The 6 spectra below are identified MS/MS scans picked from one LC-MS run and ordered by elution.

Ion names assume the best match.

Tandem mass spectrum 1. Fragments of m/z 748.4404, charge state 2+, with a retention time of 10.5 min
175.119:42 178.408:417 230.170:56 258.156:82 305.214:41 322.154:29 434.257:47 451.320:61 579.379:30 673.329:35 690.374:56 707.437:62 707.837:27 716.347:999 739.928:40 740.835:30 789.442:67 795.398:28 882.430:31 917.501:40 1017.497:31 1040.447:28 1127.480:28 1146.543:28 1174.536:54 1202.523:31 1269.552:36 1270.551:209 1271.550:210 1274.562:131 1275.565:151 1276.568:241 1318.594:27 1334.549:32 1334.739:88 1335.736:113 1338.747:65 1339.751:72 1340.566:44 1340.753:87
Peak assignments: 305.214 -> tag ion; 434.257 -> b1; 451.320 -> y1; 579.379 -> y2; 690.374 -> b3; 707.437 -> y3; 739.928 -> p-NH3 2+; 789.442 -> b4; 917.501 -> b5
Proposed sequence: (tmtpro)-EQQVQQK(tmtpro)
P(correct): 90%
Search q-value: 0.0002
Taxon: Homo sapiens

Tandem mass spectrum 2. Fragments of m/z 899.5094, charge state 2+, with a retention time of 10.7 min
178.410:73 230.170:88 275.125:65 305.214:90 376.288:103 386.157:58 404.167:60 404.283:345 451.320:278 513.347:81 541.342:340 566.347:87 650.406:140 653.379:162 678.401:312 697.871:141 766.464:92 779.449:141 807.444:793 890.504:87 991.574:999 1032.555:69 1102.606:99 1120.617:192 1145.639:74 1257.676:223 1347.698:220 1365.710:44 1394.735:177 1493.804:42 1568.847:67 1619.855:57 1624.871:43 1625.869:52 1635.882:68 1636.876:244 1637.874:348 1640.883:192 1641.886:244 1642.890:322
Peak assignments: 275.125 -> int HH; 305.214 -> tag ion; 376.288 -> a1; 386.157 -> int HHE-H2O; 404.167 -> int HHE; 404.283 -> b1; 451.320 -> y1; 513.347 -> a2; 541.342 -> b2; 566.347 -> y2; 650.406 -> a3; 653.379 -> y3; 678.401 -> b3; 697.871 -> y9 2+; 766.464 -> y4; 779.449 -> a4; 807.444 -> b4; 890.504 -> p-H2O 2+; 991.574 -> y6; 1032.555 -> b6; 1102.606 -> y7-H2O; 1120.617 -> y7; 1145.639 -> b7; 1257.676 -> y8; 1347.698 -> b9; 1394.735 -> y9
Proposed sequence: (tmtpro)-VHHEPQLSDK(tmtpro)
P(correct): 99%
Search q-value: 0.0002
Taxon: Homo sapiens

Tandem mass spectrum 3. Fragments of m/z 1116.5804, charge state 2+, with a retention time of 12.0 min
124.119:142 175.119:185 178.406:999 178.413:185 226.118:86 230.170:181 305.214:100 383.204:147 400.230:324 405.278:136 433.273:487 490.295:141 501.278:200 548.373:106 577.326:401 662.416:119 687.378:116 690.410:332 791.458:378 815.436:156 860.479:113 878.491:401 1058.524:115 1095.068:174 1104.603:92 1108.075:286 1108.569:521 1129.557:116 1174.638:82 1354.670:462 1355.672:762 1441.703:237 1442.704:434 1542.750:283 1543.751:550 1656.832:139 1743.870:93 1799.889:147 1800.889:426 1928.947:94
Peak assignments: 175.119 -> y1; 226.118 -> int PQ; 305.214 -> tag ion; 383.204 -> y3-NH3; 400.230 -> y3; 405.278 -> a1; 433.273 -> b1; 490.295 -> b2; 501.278 -> y4; 577.326 -> b3; 662.416 -> a4; 687.378 -> y6; 690.410 -> b4; 791.458 -> b5; 815.436 -> y7; 860.479 -> b6-H2O; 878.491 -> b6; 1058.524 -> y9; 1108.075 -> p-NH3 2+; 1108.569 -> p-NH3 2+ 13C; 1129.557 -> y10; 1174.638 -> b9; 1354.670 -> y12; 1355.672 -> y12 13C; 1441.703 -> y13; 1542.750 -> y14; 1799.889 -> y17
Proposed sequence: (tmtpro)-QGSITSPQANEQSVTPQR
P(correct): 99%
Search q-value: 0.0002
Taxon: Homo sapiens

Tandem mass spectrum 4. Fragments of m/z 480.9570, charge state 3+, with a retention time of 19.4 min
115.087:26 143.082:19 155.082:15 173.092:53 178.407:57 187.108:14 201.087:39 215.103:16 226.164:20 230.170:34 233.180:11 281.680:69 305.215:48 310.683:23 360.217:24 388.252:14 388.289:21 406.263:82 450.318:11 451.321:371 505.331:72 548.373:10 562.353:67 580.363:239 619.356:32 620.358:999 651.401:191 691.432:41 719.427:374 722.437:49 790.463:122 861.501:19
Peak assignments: 115.087 -> int AA-CO; 143.082 -> int AA; 173.092 -> int AE-CO; 187.108 -> int VD-CO; 201.087 -> int AE; 215.103 -> int VD; 226.164 -> y1 2+; 281.680 -> y2-H2O 2+; 305.215 -> tag ion; 406.263 -> b1; 451.321 -> y1; 505.331 -> b2; 562.353 -> y2-H2O; 580.363 -> y2; 620.358 -> b3; 651.401 -> y3; 691.432 -> a4; 719.427 -> b4; 722.437 -> y4; 790.463 -> b5; 861.501 -> b6
Proposed sequence: (tmtpro)-TVDVAAEK(tmtpro)
P(correct): 99%
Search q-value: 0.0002
Taxon: Homo sapiens

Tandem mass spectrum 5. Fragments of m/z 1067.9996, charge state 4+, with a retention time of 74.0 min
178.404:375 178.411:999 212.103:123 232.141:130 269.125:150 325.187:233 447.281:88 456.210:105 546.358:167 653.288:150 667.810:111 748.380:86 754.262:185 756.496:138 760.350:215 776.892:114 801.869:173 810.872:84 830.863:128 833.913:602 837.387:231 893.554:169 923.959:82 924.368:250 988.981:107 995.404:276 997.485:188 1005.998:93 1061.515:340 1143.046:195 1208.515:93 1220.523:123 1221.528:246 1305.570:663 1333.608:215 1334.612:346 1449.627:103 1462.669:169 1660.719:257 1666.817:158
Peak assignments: 212.103 -> int NP; 232.141 -> y2; 269.125 -> int GNP; 325.187 -> int PLN; 447.281 -> b6 2+; 456.210 -> int PTEQ; 546.358 -> b3; 653.288 -> y13 2+; 748.380 -> b11 2+; 754.262 -> y6; 756.496 -> b5; 776.892 -> b12 2+; 830.863 -> y17 2+; 833.913 -> b13 2+; 893.554 -> b6; 923.959 -> b15-H2O 2+; 924.368 -> y8; 995.404 -> y9; 997.485 -> b16 2+; 1061.515 -> b17 2+; 1143.046 -> b18 2+; 1208.515 -> y12; 1305.570 -> y13; 1449.627 -> y15; 1660.719 -> y17; 1666.817 -> b13
Proposed sequence: (tmtpro)-GLAPLHWADDDGNPTEQYPLNPNGSPGGVAGIC(cam)SC(cam)DGR
P(correct): 90%
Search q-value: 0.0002
Taxon: Homo sapiens

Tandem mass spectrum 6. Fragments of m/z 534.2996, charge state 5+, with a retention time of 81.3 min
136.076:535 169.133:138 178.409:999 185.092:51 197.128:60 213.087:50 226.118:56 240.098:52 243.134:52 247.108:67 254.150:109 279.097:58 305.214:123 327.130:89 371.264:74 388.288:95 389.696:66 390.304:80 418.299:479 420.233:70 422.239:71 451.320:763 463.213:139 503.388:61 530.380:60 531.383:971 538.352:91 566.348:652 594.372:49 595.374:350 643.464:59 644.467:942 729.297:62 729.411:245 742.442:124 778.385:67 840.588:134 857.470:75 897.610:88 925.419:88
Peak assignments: 136.076 -> immonium Y; 169.133 -> int PV-CO; 197.128 -> int PV; 226.118 -> int GPA; 243.134 -> int LE; 254.150 -> int PVG; 279.097 -> int YD; 305.214 -> tag ion; 390.304 -> a1; 418.299 -> b1; 420.233 -> y4-H2O 2+; 422.239 -> int PVGPA; 451.320 -> y1; 503.388 -> a2; 531.383 -> b2; 566.348 -> y2; 644.467 -> b3; 729.411 -> y3; 840.588 -> b5; 857.470 -> y4; 897.610 -> b6
Proposed sequence: (tmtpro)-LILPVGPAGGNQM(ox)LEQYDK(tmtpro)
P(correct): 99%
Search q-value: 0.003
Taxon: Homo sapiens

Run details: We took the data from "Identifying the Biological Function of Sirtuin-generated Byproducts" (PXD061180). Material from Homo sapiens was analysed. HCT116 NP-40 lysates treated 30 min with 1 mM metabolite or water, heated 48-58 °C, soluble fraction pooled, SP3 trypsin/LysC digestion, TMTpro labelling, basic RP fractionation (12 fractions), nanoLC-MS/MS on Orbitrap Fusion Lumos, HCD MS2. Proteolysis: trypsin. Peptides were fragmented with HCD and the spectra were recorded on Orbitrap Fusion Lumos.